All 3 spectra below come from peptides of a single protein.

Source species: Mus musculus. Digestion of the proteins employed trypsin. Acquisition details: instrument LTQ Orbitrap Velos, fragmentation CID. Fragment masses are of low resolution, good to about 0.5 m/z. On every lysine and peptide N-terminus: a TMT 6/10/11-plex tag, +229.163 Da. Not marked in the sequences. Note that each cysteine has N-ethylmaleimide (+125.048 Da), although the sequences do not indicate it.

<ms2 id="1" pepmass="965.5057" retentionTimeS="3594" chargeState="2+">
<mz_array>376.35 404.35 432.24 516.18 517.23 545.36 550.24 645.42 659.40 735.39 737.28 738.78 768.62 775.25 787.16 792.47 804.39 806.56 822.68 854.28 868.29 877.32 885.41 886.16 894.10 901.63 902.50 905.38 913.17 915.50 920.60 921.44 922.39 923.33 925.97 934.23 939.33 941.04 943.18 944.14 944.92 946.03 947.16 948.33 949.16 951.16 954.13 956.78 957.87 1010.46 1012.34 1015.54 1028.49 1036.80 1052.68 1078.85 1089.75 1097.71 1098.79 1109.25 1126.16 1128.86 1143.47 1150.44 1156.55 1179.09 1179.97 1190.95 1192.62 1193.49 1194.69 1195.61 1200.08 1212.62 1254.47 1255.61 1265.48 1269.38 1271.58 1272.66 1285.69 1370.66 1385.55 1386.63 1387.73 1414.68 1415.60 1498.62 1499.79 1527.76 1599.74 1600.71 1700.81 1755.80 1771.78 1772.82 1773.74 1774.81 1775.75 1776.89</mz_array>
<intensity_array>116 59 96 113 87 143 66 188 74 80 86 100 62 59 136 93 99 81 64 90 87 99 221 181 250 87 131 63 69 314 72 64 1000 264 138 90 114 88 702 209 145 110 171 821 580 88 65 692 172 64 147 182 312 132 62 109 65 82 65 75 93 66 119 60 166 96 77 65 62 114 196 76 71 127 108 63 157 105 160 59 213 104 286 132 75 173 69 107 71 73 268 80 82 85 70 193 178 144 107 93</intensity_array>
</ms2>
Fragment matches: [(516.18, "y3"), (902.50, "y6"), (1015.54, "y7"), (1143.47, "y8"), (1271.58, "y9"), (1385.55, "y10"), (1498.62, "y11"), (1599.74, "y12"), (432.24, "b2"), (545.36, "b3"), (659.40, "b4"), (915.50, "b6"), (1028.49, "b7"), (1156.55, "b8"), (1285.69, "b9"), (1414.68, "b10"), (1527.76, "b11"), (1755.80, "b12"), (1010.46, "b7-18"), (404.35, "a2"), (956.78, "parent-18^2+"), (1272.66, "y9 isotope"), (1386.63, "y10 isotope"), (1415.60, "b10 isotope"), (1600.71, "y12 isotope")]
Assignment: TTLNQQIQEELCR
Reliability: 0.99
Other contenders: none in contention

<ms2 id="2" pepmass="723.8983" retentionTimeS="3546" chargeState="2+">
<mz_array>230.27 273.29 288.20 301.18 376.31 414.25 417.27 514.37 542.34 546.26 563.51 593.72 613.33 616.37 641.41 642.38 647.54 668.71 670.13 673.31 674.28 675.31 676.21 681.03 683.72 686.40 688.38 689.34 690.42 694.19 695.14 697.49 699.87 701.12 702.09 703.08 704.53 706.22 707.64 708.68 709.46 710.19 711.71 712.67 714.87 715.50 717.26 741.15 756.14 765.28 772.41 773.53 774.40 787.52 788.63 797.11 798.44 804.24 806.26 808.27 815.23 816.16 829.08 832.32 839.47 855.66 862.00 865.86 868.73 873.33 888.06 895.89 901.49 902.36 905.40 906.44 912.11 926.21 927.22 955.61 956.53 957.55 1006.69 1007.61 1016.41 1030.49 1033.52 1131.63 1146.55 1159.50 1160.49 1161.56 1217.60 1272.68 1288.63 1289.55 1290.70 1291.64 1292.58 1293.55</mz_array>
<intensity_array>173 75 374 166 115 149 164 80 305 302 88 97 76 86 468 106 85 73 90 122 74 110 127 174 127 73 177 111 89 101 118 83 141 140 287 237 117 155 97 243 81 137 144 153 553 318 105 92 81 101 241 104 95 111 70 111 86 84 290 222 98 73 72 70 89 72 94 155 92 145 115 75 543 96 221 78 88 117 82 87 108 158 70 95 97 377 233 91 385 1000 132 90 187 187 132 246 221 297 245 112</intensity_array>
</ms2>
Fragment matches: [(288.20, "y2"), (417.27, "y3"), (546.26, "y4"), (675.31, "y5"), (806.26, "y6"), (905.40, "y7"), (1033.52, "y8"), (1146.55, "y9"), (301.18, "b1"), (414.25, "b2"), (542.34, "b3"), (641.41, "b4"), (772.41, "b5"), (901.49, "b6"), (1030.49, "b7"), (1159.50, "b8"), (1272.68, "b9"), (1016.41, "y8-17"), (273.29, "a1"), (514.37, "a3"), (613.33, "a4"), (714.87, "parent-18^2+"), (642.38, "b4 isotope"), (773.53, "b5 isotope"), (902.36, "b6 isotope"), (906.44, "y7 isotope"), (1160.49, "b8 isotope")]
Assignment: ALQVMEEELR
Reliability: 0.99
Other contenders: none in contention

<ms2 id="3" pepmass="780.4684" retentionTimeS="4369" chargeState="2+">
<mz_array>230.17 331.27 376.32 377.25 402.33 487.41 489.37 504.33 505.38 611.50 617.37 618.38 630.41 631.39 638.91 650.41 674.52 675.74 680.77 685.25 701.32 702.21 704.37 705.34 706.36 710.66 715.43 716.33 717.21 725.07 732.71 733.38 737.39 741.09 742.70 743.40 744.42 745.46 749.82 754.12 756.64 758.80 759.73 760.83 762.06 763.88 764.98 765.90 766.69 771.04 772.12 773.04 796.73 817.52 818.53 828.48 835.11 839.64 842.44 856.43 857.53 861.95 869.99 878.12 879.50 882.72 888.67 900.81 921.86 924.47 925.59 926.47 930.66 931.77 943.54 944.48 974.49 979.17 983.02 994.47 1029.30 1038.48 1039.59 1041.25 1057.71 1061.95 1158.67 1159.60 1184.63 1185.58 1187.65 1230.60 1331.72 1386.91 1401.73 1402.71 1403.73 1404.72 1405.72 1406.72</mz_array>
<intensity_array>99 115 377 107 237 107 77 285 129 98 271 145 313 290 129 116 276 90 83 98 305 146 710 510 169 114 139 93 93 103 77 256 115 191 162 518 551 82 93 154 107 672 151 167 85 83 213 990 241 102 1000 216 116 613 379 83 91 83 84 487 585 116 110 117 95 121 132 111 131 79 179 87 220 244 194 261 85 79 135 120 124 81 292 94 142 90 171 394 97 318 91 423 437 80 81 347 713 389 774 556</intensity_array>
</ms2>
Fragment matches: [(376.32, "y1"), (504.33, "y2"), (617.37, "y3"), (704.37, "y4"), (817.52, "y5"), (930.66, "y6"), (1158.67, "y7"), (331.27, "b1"), (402.33, "b2"), (630.41, "b3"), (743.40, "b4"), (856.43, "b5"), (943.54, "b6"), (1184.63, "b8"), (925.59, "b6-18"), (1038.48, "b7-18"), (715.43, "a4"), (377.25, "y1 isotope"), (505.38, "y2 isotope"), (618.38, "y3 isotope"), (818.53, "y5 isotope"), (926.47, "b6-18 isotope")]
Assignment: TACILSLQK
Reliability: 0.99
Other contenders: none in contention

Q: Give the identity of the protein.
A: Golgb1 protein (Golgb1, B2RWW2).